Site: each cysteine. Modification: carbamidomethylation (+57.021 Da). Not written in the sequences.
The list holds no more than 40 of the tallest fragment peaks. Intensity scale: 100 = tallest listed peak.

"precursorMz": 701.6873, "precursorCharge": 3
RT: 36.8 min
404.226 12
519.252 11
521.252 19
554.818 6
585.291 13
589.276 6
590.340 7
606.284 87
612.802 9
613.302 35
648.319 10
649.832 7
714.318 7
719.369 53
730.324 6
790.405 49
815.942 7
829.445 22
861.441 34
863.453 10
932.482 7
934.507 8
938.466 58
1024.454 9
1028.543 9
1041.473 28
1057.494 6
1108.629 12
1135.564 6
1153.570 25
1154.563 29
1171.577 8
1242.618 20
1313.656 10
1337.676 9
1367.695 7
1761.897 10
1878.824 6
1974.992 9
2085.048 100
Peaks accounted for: 404.226 [y3] | 519.252 [y4] | 606.284 [y5] | 719.369 [y6] | 790.405 [y7] | 861.441 [y8] | 932.482 [y9] | 938.466 [y17++] | 1974.992 [y18] | 1171.577 [b10] | 1242.618 [b11] | 1313.656 [b12] | 1028.543 [y10-NH3] | 714.318 [b6-NH3] | 1041.473 [b9-NH3] | 1153.570 [b10-H2O] | 612.802 [b11-H2O++] | 613.302 [b11-NH3++] | 648.319 [b12-H2O++] | 1154.563 [b10-H2O isotope]
Rank 1: QVDMTRPETLAAAISDQTR, probability 99%
PTMs: none; Chemical formula: C86H147N27O32S; Calculated monoisotopic mass: 2102.0426 Da; Precursor error: -1.2 ppm; Matched intensity: 65%; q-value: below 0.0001; From protein: L-methionine gamma-lyase (CCNA_03271, A0A0H3CCV9); Location: 132-150

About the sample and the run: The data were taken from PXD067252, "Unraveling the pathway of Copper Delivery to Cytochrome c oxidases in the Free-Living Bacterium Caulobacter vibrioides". Sample source (organism): Caulobacter vibrioides NA1000. Experimental condition: strain: NA1000; material: whole cells. Protease for the digest: trypsin. Recorded on timsTOF Pro.